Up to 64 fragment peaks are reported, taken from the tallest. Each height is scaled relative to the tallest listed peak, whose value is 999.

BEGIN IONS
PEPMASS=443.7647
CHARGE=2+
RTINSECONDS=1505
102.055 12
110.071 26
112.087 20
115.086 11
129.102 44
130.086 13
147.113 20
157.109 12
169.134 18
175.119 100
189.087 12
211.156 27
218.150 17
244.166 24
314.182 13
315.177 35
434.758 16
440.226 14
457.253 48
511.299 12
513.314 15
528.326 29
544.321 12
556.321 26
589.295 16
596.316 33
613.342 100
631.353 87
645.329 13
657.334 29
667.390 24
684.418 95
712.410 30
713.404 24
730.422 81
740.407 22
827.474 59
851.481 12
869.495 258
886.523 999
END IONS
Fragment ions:
mz,ion
112.087,imm(R-NH3)
157.109,y1-H2O
175.119,y1
314.182,y3-NH3
434.758,prec-H2O^2
440.226,b4-NH3
457.253,b4
528.326,a5
544.321,y5
556.321,b5
596.316,b6-NH3
613.342,b6
631.353,y6
684.418,a7
712.410,b7
730.422,y7
886.523,prec
Call: RVSNVGVR
Probability correct: 99%
Modifications: none | Formula: C36H67N15O11 | Monoisotopic mass: 885.5144 Da | Precursor mass error: +0.4 ppm | Matched intensity: 70% | Bonds covered: 7 of 7 | From protein: Lipid-binding serum glycoprotein N-terminal domain-containing protein (g.14655, A0A1B6GE23) | Location: 86-93 | Measured neutral mass: 885.515 Da | Order not shown by the fragments: none

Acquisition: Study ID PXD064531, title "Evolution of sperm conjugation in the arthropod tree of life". The sample: organism: Cuerna striata; material: spermatostyles (pooled from several males); extract: SDS-PAGE gel slice, in-gel tryptic digest; fraction: gel slice 4. For digestion, trypsin was used. MS/MS acquired on Orbitrap Fusion Lumos.